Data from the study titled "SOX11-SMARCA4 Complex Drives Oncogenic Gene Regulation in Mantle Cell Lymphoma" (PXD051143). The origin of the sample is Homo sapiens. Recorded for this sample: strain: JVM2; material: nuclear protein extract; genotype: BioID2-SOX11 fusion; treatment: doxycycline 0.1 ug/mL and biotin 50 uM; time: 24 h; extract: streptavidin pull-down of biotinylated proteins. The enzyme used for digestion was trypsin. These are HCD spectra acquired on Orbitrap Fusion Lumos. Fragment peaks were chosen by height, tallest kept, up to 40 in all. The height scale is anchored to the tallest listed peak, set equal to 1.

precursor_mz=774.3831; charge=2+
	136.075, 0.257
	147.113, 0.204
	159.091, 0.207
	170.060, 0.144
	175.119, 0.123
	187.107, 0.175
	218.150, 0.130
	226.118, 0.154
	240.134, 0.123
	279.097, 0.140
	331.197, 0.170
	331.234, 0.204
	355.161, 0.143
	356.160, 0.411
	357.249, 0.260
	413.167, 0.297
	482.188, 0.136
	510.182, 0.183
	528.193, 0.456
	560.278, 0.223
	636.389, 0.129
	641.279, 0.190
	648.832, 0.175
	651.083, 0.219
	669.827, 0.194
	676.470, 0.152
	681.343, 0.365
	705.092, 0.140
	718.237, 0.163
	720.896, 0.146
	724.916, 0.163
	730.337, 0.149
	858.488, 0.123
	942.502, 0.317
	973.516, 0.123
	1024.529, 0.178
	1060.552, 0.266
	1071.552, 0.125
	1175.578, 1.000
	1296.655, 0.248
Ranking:
  WK[Carboxymethyl]DSDEADLVLAK - 0.75
Fragment annotation:
	136.075, 0.257 = n/a
	147.113, 0.204 = y1
	159.091, 0.207 = Imm-W
	170.060, 0.144 = n/a
	175.119, 0.123 = n/a
	187.107, 0.175 = n/a
	218.150, 0.130 = y2
	226.118, 0.154 = n/a
	240.134, 0.123 = n/a
	279.097, 0.140 = n/a
	331.197, 0.170 = n/a
	331.234, 0.204 = y3
	355.161, 0.143 = n/a
	356.160, 0.411 = b2-NH3
	357.249, 0.260 = n/a
	413.167, 0.297 = n/a
	482.188, 0.136 = n/a
	510.182, 0.183 = n/a
	528.193, 0.456 = n/a
	560.278, 0.223 = n/a
	636.389, 0.129 = n/a
	641.279, 0.190 = n/a
	648.832, 0.175 = n/a
	651.083, 0.219 = n/a
	669.827, 0.194 = n/a
	676.470, 0.152 = n/a
	681.343, 0.365 = y12++
	705.092, 0.140 = n/a
	718.237, 0.163 = n/a
	720.896, 0.146 = n/a
	724.916, 0.163 = n/a
	730.337, 0.149 = n/a
	858.488, 0.123 = y8
	942.502, 0.317 = n/a
	973.516, 0.123 = y9
	1024.529, 0.178 = n/a
	1060.552, 0.266 = y10
	1071.552, 0.125 = n/a
	1175.578, 1.000 = y11
	1296.655, 0.248 = n/a